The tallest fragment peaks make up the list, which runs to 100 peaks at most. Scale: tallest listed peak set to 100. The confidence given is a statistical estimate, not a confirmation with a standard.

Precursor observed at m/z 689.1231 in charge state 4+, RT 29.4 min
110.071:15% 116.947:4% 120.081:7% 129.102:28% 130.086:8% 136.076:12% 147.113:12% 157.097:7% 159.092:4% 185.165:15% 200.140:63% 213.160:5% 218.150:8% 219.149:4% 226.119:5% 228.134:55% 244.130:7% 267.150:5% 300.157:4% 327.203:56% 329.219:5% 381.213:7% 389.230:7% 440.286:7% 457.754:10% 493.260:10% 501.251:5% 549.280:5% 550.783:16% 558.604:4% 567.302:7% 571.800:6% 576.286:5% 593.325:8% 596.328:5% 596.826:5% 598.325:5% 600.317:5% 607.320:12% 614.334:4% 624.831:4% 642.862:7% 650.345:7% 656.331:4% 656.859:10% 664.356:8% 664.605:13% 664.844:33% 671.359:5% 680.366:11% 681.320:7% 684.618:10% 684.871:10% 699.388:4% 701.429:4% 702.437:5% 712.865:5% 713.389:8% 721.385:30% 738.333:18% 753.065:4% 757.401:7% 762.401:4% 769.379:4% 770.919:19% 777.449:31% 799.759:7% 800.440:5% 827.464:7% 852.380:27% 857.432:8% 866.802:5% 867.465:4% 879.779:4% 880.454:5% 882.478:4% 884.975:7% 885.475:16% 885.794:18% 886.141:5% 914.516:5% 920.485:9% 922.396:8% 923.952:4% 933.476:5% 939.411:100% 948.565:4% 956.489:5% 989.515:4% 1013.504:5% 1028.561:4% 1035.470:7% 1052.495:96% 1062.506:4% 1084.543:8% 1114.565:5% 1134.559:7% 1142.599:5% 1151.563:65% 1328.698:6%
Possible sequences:
  VGSIKEGKDADLVLWNNHPLSVYAK [99%]
PTMs: none | Calculated mass: 2752.4548 Da | Error: +3.1 ppm | Intensity explained: 42% | From protein: Amidohydrolase (Celly_0272, F0RH69) | Taxon: Cellulophaga lytica
Identified fragments: 200.140 y2-H2O, 664.844 y11^2, 777.449 y7, 721.385 y12^2, 129.102 a2, 770.919 y13^2, 550.783 b11^2, 885.475 y24^3, 110.071 Imm-H, 664.605 y24^4 M+1, 147.113 y1, 136.076 Imm-Y, 607.320 b12^2, 656.859 b13^2, 457.754 b9^2, 684.871 parent-NH3^4, 684.618 parent-H2O^4, 493.260 b10^2, 920.485 b17^2, 218.150 y2, 664.356 y24^4, 130.086 y1-NH3, 713.389 b14^2, 884.975 y15^2, 799.759 y21^3, 381.213 y3, 244.130 b3, 389.230 y7^2, 567.302 y5, 827.464 y14^2, 157.097 b2, 571.800 y10^2, 1328.698 y11, 712.865 y12-NH3^2, 598.325 b12-H2O^2, 914.516 y8, 1142.599 y10, 226.119 b3-H2O, 671.359 b7, 329.219 internal SIK, 762.401 y13-NH3^2, 1028.561 y9, 159.092 Imm-W, 300.157 internal ADL, 656.331 y11-NH3^2
Further peaks fit a co-eluting peptide: NIVISNGGMNFGR, charge 2, m/z 689.85; its peaks: 228.134 b2, 327.203 b3, 440.286 b4, 681.320 y6, 738.333 y7, 852.380 y8, 939.411 y9, 1052.495 y10, 1151.563 y11

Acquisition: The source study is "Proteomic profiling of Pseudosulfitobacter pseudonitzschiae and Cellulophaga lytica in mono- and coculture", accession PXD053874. Species listed for the study: Cellulophaga lytica and Pseudosulfitobacter pseudonitzschiae. Proteolysis: trypsin. Note that the data were acquired on Orbitrap Exploris 480 with HCD fragmentation.